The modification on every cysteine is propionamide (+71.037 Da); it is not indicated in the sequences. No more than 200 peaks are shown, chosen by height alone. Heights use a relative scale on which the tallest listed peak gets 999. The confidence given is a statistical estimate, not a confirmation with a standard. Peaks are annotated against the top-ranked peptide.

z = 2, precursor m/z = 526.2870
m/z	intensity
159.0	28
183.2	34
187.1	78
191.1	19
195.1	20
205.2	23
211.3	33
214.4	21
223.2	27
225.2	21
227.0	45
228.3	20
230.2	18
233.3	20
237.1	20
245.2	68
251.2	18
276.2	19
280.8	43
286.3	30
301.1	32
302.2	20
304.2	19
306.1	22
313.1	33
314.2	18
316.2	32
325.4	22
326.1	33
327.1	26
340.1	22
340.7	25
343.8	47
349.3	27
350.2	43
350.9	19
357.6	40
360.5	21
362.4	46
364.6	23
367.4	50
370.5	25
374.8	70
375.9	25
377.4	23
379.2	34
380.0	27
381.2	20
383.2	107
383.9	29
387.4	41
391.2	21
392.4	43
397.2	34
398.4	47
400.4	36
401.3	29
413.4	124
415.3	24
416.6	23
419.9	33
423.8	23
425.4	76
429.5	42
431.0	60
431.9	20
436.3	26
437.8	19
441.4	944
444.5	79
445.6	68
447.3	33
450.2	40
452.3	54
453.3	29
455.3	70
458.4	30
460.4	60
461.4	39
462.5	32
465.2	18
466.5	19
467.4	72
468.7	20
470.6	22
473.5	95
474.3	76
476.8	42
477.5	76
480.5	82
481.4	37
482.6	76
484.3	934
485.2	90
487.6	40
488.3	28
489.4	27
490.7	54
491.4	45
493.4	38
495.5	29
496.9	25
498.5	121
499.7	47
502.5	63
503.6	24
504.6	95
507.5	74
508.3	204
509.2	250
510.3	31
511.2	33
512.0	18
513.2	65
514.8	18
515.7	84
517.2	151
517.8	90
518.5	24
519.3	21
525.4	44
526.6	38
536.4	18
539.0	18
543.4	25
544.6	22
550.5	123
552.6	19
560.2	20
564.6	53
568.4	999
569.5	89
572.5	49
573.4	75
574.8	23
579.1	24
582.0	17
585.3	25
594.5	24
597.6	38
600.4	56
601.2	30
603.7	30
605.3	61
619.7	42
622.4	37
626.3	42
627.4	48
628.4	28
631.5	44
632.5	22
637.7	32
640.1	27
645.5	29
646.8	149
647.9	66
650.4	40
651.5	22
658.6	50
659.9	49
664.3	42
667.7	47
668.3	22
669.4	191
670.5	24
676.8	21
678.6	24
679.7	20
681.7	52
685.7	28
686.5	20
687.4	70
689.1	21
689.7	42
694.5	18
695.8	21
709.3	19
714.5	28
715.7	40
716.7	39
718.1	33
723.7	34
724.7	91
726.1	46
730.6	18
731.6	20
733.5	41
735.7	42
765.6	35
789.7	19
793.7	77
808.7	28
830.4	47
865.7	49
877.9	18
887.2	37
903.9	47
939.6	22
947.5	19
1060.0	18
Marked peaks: 187.1 y2 +PA; 286.3 y3 +V; 383.2 y4 +P; 484.3 y5 +T; 455.3 b4; 568.4 b5 +L; 669.4 b6 +T; 550.5 b5-H2O; 517.2 precursor-H2O^2+; 485.2 y5 iso1; 569.5 b5 iso1; 670.5 b6 iso1
Peptide candidates: {"EDPLLTPVPA": "very likely"}
Theoretical neutral mass: 1050.5597 Da | Precursor error: -0.3 ppm | Bonds covered: 5 of 9 | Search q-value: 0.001 | Species: Homo sapiens | Termini: one end was not made by the enzyme | Stretches of unproven order: E1-L4, P9-A10

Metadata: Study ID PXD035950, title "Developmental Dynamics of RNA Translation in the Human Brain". Sample: Homo sapiens. Sample details: material: neurons. Peptides were generated by digestion with trypsin. Instrument: LTQ Orbitrap Velos; fragmentation: CID. Fragment m/z values are accurate only to about 0.5.